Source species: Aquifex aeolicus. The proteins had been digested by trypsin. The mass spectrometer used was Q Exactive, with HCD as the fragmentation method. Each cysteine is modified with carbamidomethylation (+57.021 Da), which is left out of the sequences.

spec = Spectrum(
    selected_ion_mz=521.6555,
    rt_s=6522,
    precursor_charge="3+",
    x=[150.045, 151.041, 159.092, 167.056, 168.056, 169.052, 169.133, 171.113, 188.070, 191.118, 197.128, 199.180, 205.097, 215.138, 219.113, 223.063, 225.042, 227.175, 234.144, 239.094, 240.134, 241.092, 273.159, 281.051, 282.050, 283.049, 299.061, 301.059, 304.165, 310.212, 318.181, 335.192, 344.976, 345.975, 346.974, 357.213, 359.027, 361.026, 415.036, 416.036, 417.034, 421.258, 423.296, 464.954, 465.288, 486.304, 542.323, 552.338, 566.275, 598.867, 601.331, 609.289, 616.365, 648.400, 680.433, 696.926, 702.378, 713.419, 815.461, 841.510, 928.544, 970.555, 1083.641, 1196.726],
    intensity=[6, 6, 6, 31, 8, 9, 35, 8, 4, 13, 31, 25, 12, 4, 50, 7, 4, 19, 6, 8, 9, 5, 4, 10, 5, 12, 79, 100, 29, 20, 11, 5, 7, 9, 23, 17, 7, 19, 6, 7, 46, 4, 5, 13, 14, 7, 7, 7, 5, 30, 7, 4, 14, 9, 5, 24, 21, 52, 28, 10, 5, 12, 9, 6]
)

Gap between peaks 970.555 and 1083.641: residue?
A difference of 113.086 is observed; it matches leucine or isoleucine (L/I), residue mass 113.084.

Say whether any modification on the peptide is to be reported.
No, nothing to report.

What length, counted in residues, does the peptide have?
It contains 15 residues.

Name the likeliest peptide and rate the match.
GIPVLLEKPPALTSK
Match confidence: very high, 99%

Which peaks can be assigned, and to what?
b2	171.113
y2	234.144
IPV internal	310.212
y3	335.192
y7++	357.213
y8++	421.258
IPVL internal	423.296
y13+++	464.954
y13+++ isotope	465.288
y10++	542.323
PVLLE internal	552.338
y11++	598.867
y6	616.365
y12++	648.400
PVLLEK internal	680.433
y13++	696.926
y7	713.419
y8	841.510
y9	970.555
y10	1083.641
y11	1196.726